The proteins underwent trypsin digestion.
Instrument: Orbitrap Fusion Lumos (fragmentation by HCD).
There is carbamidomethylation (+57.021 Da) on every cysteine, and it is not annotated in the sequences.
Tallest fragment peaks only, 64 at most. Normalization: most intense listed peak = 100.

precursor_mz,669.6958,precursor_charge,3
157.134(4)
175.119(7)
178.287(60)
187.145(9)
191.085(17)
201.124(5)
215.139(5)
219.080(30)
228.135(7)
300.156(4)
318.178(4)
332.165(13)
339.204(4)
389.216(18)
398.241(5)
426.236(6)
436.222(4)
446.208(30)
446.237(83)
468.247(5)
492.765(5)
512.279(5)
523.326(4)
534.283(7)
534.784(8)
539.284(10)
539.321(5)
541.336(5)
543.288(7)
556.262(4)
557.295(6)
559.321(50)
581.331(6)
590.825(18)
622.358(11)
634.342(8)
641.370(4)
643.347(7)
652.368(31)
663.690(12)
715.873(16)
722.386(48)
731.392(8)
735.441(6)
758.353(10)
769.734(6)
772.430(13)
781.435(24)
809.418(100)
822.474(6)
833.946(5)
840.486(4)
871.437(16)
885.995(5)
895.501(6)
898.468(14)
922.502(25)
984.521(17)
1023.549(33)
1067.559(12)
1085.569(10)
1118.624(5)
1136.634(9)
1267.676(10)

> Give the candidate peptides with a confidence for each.
SMLNPGSALLTLSYLGAE[Methyl]R 90%

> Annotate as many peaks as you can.
175.119 = y1, 187.145 = int LT-CO, 191.085 = a2, 201.124 = int LS, 215.139 = int LT, 219.080 = b2, 228.135 = int LN, 318.178 = y2, 332.165 = b3, 389.216 = y3, 426.236 = int PGSAL, 446.208 = b4, 446.237 = y4, 512.279 = y9++, 539.321 = int PGSALL, 559.321 = y5, 652.368 = y12-NH3++, 663.690 = parent-H2O+++, 722.386 = y6, 758.353 = b8, 772.430 = y15-H2O++, 781.435 = y15++, 809.418 = y7, 871.437 = b9, 885.995 = y17-H2O++, 922.502 = y8, 984.521 = b10, 1023.549 = y9, 1067.559 = b11-H2O, 1085.569 = b11, 1118.624 = y10-H2O, 1136.634 = y10, 1267.676 = b13-H2O

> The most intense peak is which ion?
That peak, m/z 809.418, is y7: the last 7 residues (SYLGAER), charge 1+.

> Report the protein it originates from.
Enoyl-[acyl-carrier-protein] reductase [NADH] FabI (fabI, P0AEK5), residues 133 to 151.

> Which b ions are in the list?
b2, b3, b4, b8, b9, b10 and b11.

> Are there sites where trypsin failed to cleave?
No missed sites.